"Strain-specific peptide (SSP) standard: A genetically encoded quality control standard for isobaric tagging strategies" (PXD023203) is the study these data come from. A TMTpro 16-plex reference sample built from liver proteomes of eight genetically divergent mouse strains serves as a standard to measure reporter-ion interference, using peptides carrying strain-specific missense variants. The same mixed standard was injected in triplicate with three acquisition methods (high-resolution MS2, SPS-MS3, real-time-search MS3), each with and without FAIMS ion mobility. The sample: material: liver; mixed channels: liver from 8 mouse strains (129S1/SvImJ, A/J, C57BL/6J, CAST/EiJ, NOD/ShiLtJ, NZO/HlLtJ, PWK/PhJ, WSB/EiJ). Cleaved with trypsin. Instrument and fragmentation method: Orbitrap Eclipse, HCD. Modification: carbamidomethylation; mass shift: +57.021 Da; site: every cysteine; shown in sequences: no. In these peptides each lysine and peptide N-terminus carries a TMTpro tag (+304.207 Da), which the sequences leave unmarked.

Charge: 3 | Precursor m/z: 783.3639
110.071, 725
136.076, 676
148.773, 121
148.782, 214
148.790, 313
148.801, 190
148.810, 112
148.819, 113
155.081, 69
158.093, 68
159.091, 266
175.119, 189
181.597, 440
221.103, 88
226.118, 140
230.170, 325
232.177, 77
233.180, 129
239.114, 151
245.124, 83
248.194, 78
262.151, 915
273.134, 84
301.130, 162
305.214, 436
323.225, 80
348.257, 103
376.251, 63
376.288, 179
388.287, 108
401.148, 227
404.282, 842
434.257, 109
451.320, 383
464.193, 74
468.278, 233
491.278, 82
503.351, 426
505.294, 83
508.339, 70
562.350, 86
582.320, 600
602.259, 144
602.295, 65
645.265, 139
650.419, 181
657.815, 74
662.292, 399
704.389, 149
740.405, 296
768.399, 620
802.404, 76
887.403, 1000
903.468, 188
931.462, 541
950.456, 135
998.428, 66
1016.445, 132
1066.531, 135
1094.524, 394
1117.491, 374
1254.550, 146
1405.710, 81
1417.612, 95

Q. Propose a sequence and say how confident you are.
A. YNWYYHTEPQPGMDSR - 99%

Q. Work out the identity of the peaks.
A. 110.071 [Imm-H], 136.076 [Imm-Y], 155.081 [internal PG], 158.093 [y1-NH3+], 159.091 [Imm-W], 175.119 [y1+], 221.103 [internal HT-H2O], 226.118 [internal PQ], 239.114 [internal HT], 245.124 [y2-NH3+], 262.151 [y2+], 273.134 [internal NW-CO], 301.130 [internal NW], 305.214 [cleaved tag], 401.148 [internal PGMD], 464.193 [internal NWY], 468.278 [b1+], 582.320 [b2+], 645.265 [y6-NH3+], 657.815 [b7-H2O++], 662.292 [y6+], 740.405 [a3+], 768.399 [b3+], 887.403 [y8+], 903.468 [a4+], 931.462 [b4+], 998.428 [y9-H2O+], 1016.445 [y9+], 1066.531 [a5+], 1094.524 [b5+], 1117.491 [y10+], 1254.550 [y11+], 1417.612 [y12+]

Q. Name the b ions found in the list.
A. b1, b2, b3, b4 and b5.

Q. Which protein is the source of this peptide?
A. Choline dehydrogenase, mitochondrial (Chdh, Q8BJ64), residues 105 to 120.

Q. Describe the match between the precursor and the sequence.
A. With a calculated m/z of 783.3624, the error comes to +2.0 ppm.

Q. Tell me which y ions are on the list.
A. y1, y2, y6, y8, y9, y10, y11 and y12.